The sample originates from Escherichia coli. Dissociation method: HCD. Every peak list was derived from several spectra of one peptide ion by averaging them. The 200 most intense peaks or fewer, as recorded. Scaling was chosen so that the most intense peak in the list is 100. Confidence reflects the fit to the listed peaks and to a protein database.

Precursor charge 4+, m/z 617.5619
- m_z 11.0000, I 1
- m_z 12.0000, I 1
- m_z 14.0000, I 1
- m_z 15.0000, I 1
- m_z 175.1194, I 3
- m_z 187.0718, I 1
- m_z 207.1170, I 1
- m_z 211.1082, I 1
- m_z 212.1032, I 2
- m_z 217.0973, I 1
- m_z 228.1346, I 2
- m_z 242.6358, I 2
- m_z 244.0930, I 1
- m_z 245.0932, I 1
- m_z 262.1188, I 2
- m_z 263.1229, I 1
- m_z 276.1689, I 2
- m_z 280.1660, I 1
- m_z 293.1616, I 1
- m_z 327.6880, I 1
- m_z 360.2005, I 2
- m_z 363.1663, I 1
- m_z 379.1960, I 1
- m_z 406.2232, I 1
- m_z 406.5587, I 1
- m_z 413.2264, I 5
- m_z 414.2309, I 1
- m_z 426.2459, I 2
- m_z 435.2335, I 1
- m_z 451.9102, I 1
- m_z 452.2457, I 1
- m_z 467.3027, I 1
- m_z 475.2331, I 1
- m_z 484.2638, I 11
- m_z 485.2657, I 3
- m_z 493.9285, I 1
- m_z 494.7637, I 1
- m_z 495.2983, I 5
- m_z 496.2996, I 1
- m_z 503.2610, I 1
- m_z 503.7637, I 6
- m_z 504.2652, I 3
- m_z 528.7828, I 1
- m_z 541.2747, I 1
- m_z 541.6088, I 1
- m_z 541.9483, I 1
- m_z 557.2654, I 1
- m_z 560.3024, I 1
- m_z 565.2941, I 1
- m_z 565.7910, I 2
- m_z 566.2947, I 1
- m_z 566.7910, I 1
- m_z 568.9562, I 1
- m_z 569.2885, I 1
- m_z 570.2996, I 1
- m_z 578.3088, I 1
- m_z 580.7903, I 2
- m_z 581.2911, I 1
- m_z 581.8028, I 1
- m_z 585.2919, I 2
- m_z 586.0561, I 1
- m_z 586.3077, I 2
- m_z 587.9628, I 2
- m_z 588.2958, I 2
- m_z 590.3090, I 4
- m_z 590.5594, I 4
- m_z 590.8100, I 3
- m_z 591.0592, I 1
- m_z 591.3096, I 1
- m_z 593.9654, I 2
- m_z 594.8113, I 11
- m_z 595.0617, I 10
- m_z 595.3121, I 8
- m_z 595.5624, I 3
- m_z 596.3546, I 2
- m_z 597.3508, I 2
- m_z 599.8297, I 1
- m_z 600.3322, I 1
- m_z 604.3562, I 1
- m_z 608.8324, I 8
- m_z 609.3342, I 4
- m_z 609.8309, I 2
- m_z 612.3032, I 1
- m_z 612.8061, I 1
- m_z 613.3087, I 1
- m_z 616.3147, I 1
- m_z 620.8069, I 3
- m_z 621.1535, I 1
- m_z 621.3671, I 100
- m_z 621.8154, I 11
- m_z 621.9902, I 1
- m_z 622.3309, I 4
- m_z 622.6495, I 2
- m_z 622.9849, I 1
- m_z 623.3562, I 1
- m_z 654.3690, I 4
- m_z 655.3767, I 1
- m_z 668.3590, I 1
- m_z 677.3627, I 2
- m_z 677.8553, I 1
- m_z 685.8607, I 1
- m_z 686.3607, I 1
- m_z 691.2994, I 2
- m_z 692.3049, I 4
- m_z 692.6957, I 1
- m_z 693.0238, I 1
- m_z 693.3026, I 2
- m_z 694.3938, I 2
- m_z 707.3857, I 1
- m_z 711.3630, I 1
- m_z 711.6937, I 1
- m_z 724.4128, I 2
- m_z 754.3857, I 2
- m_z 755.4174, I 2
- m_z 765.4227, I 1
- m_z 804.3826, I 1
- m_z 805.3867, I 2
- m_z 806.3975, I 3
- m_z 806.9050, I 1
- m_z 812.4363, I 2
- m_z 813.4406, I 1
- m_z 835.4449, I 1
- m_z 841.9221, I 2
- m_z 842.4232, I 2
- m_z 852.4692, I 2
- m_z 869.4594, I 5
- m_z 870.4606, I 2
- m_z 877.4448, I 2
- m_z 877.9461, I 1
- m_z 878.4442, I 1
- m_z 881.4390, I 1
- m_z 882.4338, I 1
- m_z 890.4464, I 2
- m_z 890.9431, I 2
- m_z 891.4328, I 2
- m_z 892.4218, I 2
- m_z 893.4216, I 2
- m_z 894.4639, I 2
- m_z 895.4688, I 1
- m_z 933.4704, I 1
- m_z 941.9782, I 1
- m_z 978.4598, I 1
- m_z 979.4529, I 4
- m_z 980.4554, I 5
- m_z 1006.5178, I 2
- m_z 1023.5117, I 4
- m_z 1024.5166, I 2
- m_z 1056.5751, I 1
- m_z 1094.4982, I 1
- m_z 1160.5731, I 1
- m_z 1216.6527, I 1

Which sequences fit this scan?
VQM[Carbamyl]LAQAAEEHPLHGGTGIAHTR, 0.99

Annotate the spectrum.
175.1194 = y1; 207.1170 = y3^2+; 211.1082 = b2-NH3; 228.1346 = b2; 242.6358 = y4^2+; 276.1689 = y2; 327.6880 = y6^2+; 406.2232 = y12^3+; 406.5587 = y12^3+ iso1; 413.2264 = y3; 414.2309 = y3 iso1; 435.2335 = y9^2+; 451.9102 = y13^3+; 452.2457 = y13^3+ iso1; 484.2638 = y4; 485.2657 = int HPLH; 503.7637 = y10^2+; 504.2652 = y10^2+ iso1; 560.3024 = y11^2+; 585.2919 = y17^3+; 586.3077 = b5; 599.8297 = y12-H2O^2+; 600.3322 = y12-H2O^2+ iso1; 608.8324 = y12^2+; 609.3342 = y12^2+ iso1; 609.8309 = y12^2+ iso2; 654.3690 = y6; 655.3767 = y6 iso1; 668.3590 = y13-H2O^2+; 677.3627 = y13^2+; 677.8553 = y13^2+ iso1; 755.4174 = y7; 806.3975 = y15^2+; 806.9050 = y15^2+ iso1; 812.4363 = y8; 813.4406 = y8 iso1; 841.9221 = y16^2+; 842.4232 = y16^2+ iso1; 869.4594 = y9; 870.4606 = y9 iso1; 877.4448 = y17^2+; 877.9461 = y17^2+ iso1; 878.4442 = y17^2+ iso2; 1006.5178 = y10; 1216.6527 = y12

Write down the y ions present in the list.
y1, y2, y3, y4, y6, y7, y8, y9, y10, y11, y12, y13, y15, y16 and y17.

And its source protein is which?
Glutamine--fructose-6-phosphate aminotransferase [isomerizing] (glmS, P17169), residues 52 to 74.